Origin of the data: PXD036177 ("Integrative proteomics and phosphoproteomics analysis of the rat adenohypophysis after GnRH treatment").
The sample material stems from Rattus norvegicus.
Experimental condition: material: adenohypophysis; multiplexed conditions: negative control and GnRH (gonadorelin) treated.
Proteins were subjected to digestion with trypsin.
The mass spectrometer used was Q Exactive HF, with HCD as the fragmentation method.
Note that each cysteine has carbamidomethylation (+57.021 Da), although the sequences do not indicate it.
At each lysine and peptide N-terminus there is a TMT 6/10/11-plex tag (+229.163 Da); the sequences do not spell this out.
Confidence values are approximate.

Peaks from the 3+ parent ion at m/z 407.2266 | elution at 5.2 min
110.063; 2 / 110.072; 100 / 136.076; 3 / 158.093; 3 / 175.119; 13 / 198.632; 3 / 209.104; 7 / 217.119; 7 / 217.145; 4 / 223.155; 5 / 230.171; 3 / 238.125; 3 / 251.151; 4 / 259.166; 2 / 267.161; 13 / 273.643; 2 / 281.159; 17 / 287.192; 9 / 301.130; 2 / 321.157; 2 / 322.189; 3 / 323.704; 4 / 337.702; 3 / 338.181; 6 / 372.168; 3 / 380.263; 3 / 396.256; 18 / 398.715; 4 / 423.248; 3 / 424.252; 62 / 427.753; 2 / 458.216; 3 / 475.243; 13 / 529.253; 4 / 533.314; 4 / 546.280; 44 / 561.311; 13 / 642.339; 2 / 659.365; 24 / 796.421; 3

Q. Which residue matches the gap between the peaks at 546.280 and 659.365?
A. With a residue mass of 113.084, leucine or isoleucine (L/I) matches the gap of 113.085.

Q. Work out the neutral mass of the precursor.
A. From (m/z − 1.00728) × 3 we get 1218.658 Da.

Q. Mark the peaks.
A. imm(H) = 110.07, imm(Y) = 136.08, y1-NH3 = 158.09, y1 = 175.12, internal AH = 209.10, internal HL-CO = 223.16, intact tag = 230.17, y3++ = 238.13, internal HL = 251.15, y4++ = 273.64, b3++ = 281.16, b1 = 287.19, internal HY = 301.13, y2-NH3 = 321.16, internal HLA = 322.19, b4++ = 337.70, y2 = 338.18, internal AHY = 372.17, a2 = 396.26, y6++ = 398.72, b2 = 424.25, y3-NH3 = 458.22, y3 = 475.24, y4-NH3 = 529.25, a3 = 533.31, y4 = 546.28, b3 = 561.31, y5-NH3 = 642.34, y5 = 659.37, y6 = 796.42

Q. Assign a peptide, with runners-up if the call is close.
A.
* GHHLAHYR (confident, 99%)

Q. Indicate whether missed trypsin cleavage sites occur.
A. No, none.

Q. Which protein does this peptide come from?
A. Secretogranin-1 (Chgb, O35314), residues 324 to 331.

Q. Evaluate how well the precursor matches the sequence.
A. The calculated m/z equals 407.2264; accordingly, the error equals +0.5 ppm.

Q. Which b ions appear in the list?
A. b1, b2, b3 and b4.